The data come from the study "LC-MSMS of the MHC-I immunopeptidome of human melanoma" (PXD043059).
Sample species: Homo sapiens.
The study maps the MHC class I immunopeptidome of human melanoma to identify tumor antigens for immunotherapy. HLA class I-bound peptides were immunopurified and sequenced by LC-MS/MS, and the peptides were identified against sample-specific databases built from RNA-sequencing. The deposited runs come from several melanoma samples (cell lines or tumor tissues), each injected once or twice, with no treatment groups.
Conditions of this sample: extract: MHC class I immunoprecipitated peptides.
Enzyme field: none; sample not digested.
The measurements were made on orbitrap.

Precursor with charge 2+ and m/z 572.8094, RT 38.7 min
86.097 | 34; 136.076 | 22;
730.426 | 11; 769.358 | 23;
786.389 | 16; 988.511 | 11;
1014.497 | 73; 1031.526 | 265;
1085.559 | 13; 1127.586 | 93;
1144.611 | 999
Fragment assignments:
* 730.426 = y7
* 988.511 = y9 +EE
* 786.389 = b7
* 769.358 = b7-NH3
* 1144.611 = p
* 86.097 = imm L/I
Best match: REESGARINI
Certainty: 0.90
Also possible: none in contention
PTMs: none
Formula: C46H81N17O17
Precursor error: +4.0 ppm
Precursor neutral mass: 1143.604 Da
Order not fixed by the main ion series: S4-R7, I8-I10